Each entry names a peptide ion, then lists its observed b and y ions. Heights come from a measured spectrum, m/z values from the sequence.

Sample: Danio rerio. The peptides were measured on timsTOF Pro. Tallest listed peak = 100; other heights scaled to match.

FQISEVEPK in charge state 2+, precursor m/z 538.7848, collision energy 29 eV
{244.1656, 39} (y2)
{276.1343, 46} (b2)
{373.2082, 13} (y3)
{389.2183, 27} (b3)
{472.2766, 46} (y4)
{601.3192, 10} (y5)
{605.2930, 11} (b5)
{688.3512, 29} (y6)
{704.3614, 10} (b6)
{801.4352, 100} (y7)
{833.4039, 21} (b7)
{929.4938, 52} (y8)

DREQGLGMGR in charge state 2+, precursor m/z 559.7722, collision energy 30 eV
{232.1404, 53} (y2)
{272.1353, 43} (b2)
{363.1809, 35} (y3)
{401.1779, 62} (b3)
{420.2024, 41} (y4)
{529.2365, 48} (b4)
{533.2864, 58} (y5)
{586.2580, 11} (b5)
{590.3079, 100} (y6)
{699.3420, 11} (b6)
{718.3665, 69} (y7)
{756.3635, 75} (b7)
{847.4091, 54} (y8)
{887.4040, 31} (b8)
{944.4254, 22} (b9)

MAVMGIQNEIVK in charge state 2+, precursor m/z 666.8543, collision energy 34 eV
{203.0849, 100} (b2)
{246.1812, 42} (y2)
{302.1533, 45} (b3)
{359.2653, 55} (y3)
{433.1938, 46} (b4)
{488.3079, 21} (y4)
{490.2152, 20} (b5)
{602.3508, 29} (y5)
{603.2993, 21} (b6)
{730.4094, 67} (y6)
{843.4935, 11} (y7)
{900.5149, 42} (y8)
{974.4434, 29} (b9)
{1031.5554, 10} (y9)
{1130.6238, 10} (y10)
{1201.6609, 32} (y11)

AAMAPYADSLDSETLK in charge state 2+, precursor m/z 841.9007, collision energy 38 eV
{260.1969, 13} (y2)
{274.1220, 100} (b3)
{345.1591, 98} (b4)
{361.2445, 17} (y3)
{442.2119, 29} (b5)
{490.2871, 13} (y4)
{577.3192, 26} (y5)
{605.2752, 12} (b6)
{676.3123, 34} (b7)
{692.3461, 31} (y6)
{791.3392, 14} (b8)
{805.4302, 13} (y7)
{878.3713, 7} (b9)
{892.4622, 32} (y8)
{991.4553, 3} (b10)
{1007.4891, 56} (y9)
{1078.5262, 57} (y10)
{1193.5143, 8} (b12)
{1241.5896, 3} (y11)
{1338.6423, 34} (y12)
{1409.6794, 3} (y13)